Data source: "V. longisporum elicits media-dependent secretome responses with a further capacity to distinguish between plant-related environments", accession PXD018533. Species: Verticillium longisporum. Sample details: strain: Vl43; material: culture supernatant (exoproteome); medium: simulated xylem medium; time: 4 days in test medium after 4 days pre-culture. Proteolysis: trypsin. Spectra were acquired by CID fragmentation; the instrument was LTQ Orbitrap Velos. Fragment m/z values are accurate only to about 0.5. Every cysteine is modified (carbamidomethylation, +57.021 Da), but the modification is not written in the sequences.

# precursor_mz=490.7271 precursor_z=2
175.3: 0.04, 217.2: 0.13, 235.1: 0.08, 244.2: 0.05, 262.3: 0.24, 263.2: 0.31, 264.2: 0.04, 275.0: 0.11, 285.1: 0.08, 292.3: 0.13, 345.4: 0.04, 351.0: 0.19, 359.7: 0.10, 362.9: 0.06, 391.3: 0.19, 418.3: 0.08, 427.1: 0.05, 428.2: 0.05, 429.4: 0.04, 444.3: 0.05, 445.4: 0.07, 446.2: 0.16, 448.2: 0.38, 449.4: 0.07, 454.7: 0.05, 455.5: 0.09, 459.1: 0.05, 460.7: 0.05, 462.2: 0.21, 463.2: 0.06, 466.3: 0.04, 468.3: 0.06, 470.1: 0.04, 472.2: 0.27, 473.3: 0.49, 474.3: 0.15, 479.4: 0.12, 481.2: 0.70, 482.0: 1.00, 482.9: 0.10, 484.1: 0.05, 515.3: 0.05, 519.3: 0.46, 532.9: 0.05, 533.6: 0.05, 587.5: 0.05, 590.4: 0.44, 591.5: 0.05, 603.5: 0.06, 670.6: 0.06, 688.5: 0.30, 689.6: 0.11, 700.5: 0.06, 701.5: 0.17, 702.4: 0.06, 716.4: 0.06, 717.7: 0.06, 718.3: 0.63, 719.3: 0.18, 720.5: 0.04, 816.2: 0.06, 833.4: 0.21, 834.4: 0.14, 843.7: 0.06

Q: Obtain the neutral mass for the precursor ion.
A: 979.440 Da, found by subtracting 1.00728 from the m/z and multiplying the difference by 2.

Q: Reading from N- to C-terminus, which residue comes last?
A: K, that is, lysine.

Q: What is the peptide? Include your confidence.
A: FDQAAWDK
Probability: 99%

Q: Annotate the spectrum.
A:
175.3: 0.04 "none", 217.2: 0.13 "none", 235.1: 0.08 "a2", 244.2: 0.05 "y2-H2O", 262.3: 0.24 "y2", 263.2: 0.31 "b2", 264.2: 0.04 "none", 275.0: 0.11 "none", 285.1: 0.08 "none", 292.3: 0.13 "none", 345.4: 0.04 "none", 351.0: 0.19 "none", 359.7: 0.10 "y6²⁺", 362.9: 0.06 "none", 391.3: 0.19 "b3", 418.3: 0.08 "none", 427.1: 0.05 "none", 428.2: 0.05 "none", 429.4: 0.04 "none", 444.3: 0.05 "b4-H2O", 445.4: 0.07 "b4-NH3", 446.2: 0.16 "none", 448.2: 0.38 "y3", 449.4: 0.07 "y3 isotope", 454.7: 0.05 "none", 455.5: 0.09 "none", 459.1: 0.05 "none", 460.7: 0.05 "none", 462.2: 0.21 "b4", 463.2: 0.06 "b4 isotope", 466.3: 0.04 "none", 468.3: 0.06 "none", 470.1: 0.04 "none", 472.2: 0.27 "none", 473.3: 0.49 "none", 474.3: 0.15 "none", 479.4: 0.12 "none", 481.2: 0.70 "none", 482.0: 1.00 "precursor-H2O²⁺", 482.9: 0.10 "none", 484.1: 0.05 "none", 515.3: 0.05 "b5-H2O", 519.3: 0.46 "y4", 532.9: 0.05 "none", 533.6: 0.05 "none", 587.5: 0.05 "none", 590.4: 0.44 "y5", 591.5: 0.05 "y5 isotope", 603.5: 0.06 "none", 670.6: 0.06 "none", 688.5: 0.30 "none", 689.6: 0.11 "none", 700.5: 0.06 "y6-H2O", 701.5: 0.17 "b6-H2O or y6-NH3", 702.4: 0.06 "none", 716.4: 0.06 "none", 717.7: 0.06 "none", 718.3: 0.63 "y6", 719.3: 0.18 "none", 720.5: 0.04 "none", 816.2: 0.06 "none", 833.4: 0.21 "y7", 834.4: 0.14 "none", 843.7: 0.06 "none"

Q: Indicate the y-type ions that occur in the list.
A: y2, y3, y4, y5, y6 and y7.

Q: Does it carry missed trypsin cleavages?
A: The peptide contains none.

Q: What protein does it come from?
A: histone acetyltransferase (BN1723_011349, A0A0G4L6H4), residues 776 to 783; it is shared, with other genes numbering 5.